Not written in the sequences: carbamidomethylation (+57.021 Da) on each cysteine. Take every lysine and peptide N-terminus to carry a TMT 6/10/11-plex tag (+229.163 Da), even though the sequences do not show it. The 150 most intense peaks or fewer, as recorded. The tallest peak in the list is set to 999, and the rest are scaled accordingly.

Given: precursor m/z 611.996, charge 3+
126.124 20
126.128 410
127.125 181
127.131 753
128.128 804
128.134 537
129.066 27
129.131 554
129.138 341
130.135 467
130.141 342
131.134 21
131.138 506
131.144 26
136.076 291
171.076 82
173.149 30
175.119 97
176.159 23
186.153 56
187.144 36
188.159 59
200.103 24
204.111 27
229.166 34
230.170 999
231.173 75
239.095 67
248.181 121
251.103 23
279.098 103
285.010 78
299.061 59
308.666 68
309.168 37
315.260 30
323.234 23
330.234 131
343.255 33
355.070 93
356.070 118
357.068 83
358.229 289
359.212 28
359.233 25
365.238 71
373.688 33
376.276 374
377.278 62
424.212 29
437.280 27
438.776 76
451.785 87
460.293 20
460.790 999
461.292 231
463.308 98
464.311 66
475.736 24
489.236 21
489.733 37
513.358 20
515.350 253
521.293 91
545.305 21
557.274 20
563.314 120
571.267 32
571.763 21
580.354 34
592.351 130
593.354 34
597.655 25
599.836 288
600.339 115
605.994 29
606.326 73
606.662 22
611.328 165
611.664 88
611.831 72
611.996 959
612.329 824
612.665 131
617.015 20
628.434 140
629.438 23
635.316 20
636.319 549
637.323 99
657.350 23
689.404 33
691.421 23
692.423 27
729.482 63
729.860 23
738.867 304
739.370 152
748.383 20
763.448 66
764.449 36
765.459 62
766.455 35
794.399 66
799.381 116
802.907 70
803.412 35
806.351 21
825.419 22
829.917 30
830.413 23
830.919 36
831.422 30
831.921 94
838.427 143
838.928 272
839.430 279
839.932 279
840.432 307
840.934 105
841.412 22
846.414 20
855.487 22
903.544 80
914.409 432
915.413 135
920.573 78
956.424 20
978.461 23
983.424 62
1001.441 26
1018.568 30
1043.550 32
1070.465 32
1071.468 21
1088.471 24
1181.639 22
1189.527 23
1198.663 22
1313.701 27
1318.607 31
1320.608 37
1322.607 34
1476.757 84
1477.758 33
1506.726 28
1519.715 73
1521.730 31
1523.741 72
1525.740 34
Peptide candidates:
1) QYDYDSSTIRK (secure)
Share of listed intensity explained: 71%
Bonds covered: 9 of 10
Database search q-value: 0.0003
Order not shown by the fragments: I9-R10
Fragment assignments:
376.276	y1+
323.234	y3++
920.573	y6+
460.790	y6++
1198.663	y8+
599.836	y8++
1313.701	y9+
657.350	y9++
1476.757	y10+
358.229	b1+
521.293	b2+
636.319	b3+
799.381	b4+
914.409	b5+
1001.441	b6+
1088.471	b7+
1189.527	b8+
729.860	b10++
515.350	y2-NH3+
628.434	y3-NH3+
729.482	y4-NH3+
903.544	y6-NH3+
451.785	y6-H2O++
1018.568	y7-NH3+
1181.639	y8-NH3+
983.424	b6-H2O+
1070.465	b7-H2O+
330.234	a1+
605.994	precursor-H2O+++
606.326	precursor-NH3+++
611.996	precursor+++
251.103	int(YD-CO)
279.098	int(YD)
136.076	imm(Y)
230.170	whole tag
126.124	reporter
126.128	reporter
127.125	reporter
127.131	reporter
128.128	reporter
128.134	reporter
129.131	reporter
129.138	reporter
130.135	reporter
130.141	reporter
131.134	reporter
131.138	reporter
131.144	reporter
231.173	whole tag 13C
359.233	b1+ 13C
377.278	y1+ 13C
461.292	y6++ 13C
600.339	y8++ 13C
606.662	precursor-NH3+++ 13C
612.329	precursor+++ 13C
612.665	precursor+++ 13C2
629.438	y3-NH3+ 13C
637.323	b3+ 13C
915.413	b5+ 13C
1071.468	b7-H2O+ 13C
1477.758	y10+ 13C

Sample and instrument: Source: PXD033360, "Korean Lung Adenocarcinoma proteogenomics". The sample was sourced from Homo sapiens. Conditions of this sample: material: lung tissue; clinical group: never-smoker lung adenocarcinoma without EGFR or ALK alteration; extract: tryptic peptides, high-pH reversed-phase fraction, global proteome; fraction: 14. The protease here was trypsin. Measured on Q Exactive (HCD).